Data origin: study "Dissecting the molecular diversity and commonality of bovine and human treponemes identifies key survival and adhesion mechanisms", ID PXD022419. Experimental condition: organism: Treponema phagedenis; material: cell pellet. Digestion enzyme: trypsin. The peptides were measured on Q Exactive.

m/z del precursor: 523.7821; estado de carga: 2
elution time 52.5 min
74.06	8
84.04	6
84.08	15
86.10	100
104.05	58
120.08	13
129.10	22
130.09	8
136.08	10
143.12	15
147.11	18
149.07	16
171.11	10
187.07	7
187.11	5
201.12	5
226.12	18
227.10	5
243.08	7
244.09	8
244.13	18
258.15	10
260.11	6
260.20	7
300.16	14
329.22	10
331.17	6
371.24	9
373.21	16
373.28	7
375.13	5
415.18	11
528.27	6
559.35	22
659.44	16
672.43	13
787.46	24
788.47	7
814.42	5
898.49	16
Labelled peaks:
- 84.04: E-H2O immonium
- 84.08: K-NH3 immonium
- 86.10: L/I immonium
- 104.05: M immonium
- 129.10: y1-H2O
- 130.09: y1-NH3
- 143.12: IG-CO internal
- 147.11: y1
- 171.11: IG internal
- 187.07: GE internal
- 243.08: b2-NH3
- 244.09: QD internal
- 260.11: b2
- 260.20: y2
- 300.16: IGE internal
- 373.28: y3
- 375.13: b3
- 415.18: DIGE internal
- 559.35: y5
- 672.43: y6
- 787.46: y7
- 898.49: y8-NH3
Assignment: MQDIGELLK (prob. 99%)
Modified residues: none
Bond coverage: 6 of 8
Protein match: Helix-turn-helix domain-containing protein (FUT82_16235, A0A0B7H1F1)
Location: 1-9
Neutral mass: 1045.550 Da
Order not fixed by the main ion series: M1-Q2, G5-E6